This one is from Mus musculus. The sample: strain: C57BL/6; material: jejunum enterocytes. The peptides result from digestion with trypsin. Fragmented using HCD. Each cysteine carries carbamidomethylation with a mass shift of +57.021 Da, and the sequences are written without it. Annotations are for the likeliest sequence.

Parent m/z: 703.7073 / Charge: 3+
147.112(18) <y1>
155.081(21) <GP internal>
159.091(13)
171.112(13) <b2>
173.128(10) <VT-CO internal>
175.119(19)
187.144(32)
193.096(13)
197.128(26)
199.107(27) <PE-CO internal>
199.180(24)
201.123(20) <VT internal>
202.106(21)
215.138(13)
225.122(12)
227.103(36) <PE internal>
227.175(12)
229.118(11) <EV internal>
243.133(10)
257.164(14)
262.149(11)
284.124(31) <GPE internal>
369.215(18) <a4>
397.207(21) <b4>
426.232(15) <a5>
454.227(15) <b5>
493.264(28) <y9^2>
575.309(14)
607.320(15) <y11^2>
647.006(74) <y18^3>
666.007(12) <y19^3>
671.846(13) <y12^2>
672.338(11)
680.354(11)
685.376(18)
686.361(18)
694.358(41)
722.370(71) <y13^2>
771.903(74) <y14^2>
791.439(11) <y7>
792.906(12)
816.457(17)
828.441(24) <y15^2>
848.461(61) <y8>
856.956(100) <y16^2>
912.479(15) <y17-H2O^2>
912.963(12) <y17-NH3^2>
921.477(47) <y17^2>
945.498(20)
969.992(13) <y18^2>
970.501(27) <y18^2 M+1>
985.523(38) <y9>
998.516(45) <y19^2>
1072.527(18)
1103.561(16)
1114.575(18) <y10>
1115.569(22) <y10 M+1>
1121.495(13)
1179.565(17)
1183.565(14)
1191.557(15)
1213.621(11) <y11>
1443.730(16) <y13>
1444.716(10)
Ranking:
- IGPEGLVTEVEHGGFLGNRK [0.99]
Molecular formula: C93H149N27O29
Calculated monoisotopic mass: 2108.1015 Da
Precursor mass error: -0.7 ppm
Explained intensity: 67%
Backbone bonds with an ion: 14 of 19
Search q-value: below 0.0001
Source protein: Pyruvate kinase PKLR (Pklr, P53657)
Protein positions: 231-250
Protein's organism: Mus musculus